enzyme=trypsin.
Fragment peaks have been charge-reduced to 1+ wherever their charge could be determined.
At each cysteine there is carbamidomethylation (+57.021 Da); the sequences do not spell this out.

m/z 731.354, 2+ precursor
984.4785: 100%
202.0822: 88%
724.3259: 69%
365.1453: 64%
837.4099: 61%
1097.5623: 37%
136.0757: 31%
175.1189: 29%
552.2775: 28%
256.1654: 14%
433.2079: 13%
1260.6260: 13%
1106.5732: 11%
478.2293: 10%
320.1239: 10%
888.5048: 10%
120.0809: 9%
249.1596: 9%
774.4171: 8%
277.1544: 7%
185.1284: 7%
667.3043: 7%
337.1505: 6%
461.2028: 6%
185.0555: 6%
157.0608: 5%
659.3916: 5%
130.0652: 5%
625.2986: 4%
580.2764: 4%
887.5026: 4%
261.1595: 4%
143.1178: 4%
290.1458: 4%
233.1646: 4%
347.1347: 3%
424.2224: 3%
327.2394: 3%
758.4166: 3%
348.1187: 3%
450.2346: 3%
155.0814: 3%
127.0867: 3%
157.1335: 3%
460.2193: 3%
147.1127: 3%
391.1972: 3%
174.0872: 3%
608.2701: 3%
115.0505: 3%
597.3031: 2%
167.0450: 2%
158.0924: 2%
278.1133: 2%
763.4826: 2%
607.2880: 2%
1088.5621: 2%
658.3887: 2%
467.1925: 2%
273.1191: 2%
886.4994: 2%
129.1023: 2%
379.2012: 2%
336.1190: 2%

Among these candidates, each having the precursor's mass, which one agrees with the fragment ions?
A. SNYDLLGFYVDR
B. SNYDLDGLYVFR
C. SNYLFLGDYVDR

C. Ion matches (b and y): 7 for A, 5 for B and 13 for C.

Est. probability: 99%
Annotation: Imm-F = 120.0809; Imm-Y = 136.0757; y1-NH3 = 158.0924; a2 = 174.0872; y1 = 175.1189; b2-NH3 = 185.0555; b2 = 202.0822; LF-CO internal = 233.1646; YL-CO internal = 249.1596; LF internal = 261.1595; y2-NH3 = 273.1191; YL internal = 277.1544; NY internal = 278.1133; y2 = 290.1458; GDY internal = 336.1190; a3 = 337.1505; b3-H2O = 347.1347; b3-NH3 = 348.1187; b3 = 365.1453; NYL internal = 391.1972; YLF internal = 424.2224; FLGD internal = 433.2079; a4 = 450.2346; b4-H2O = 460.2193; b4-NH3 = 461.2028; b4 = 478.2293; y4 = 552.2775; a5 = 597.3031; b5-H2O = 607.2880; b5-NH3 = 608.2701; b5 = 625.2986; y5 = 667.3043; y6 = 724.3259; y7 = 837.4099; y8 = 984.4785; y9 = 1097.5623; y10 = 1260.6260